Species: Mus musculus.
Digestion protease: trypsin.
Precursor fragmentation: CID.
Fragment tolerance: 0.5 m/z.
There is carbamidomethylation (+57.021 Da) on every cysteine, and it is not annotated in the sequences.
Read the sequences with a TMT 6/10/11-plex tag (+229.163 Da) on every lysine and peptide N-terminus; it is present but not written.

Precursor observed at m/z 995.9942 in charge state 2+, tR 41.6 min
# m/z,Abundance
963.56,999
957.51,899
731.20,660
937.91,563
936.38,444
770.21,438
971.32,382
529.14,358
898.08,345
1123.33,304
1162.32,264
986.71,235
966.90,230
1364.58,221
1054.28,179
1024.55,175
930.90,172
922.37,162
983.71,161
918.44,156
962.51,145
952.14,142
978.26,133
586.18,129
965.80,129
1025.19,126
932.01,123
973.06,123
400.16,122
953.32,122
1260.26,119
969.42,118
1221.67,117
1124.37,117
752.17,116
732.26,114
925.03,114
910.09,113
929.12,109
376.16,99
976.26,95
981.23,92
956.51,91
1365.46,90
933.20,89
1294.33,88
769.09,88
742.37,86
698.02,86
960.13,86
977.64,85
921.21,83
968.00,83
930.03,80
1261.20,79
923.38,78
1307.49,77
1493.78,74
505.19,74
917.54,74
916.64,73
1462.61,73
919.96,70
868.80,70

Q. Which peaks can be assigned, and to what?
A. 376.16 y1 | 400.16 b2 | 505.19 y2 | 529.14 b3 | 586.18 b4 | 731.20 y4 | 732.26 y4 isotope | 742.37 a6 | 752.17 b6-H2O | 770.21 b6 | 936.38 b8-H3PO4 | 957.51 y6 | 986.71 parent-H2O++ | 1123.33 y8-H3PO4 | 1162.32 b10-H3PO4 | 1260.26 b10 | 1261.20 b10 isotope | 1307.49 y10-H3PO4 | 1364.58 y11-H3PO4 | 1365.46 y11-H3PO4 isotope | 1462.61 y11 | 1493.78 y12-H3PO4

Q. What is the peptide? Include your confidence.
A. AVEGPSPS(ph)PEPEEK (almost certain, 98%)

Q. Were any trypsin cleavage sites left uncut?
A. No missed cleavages.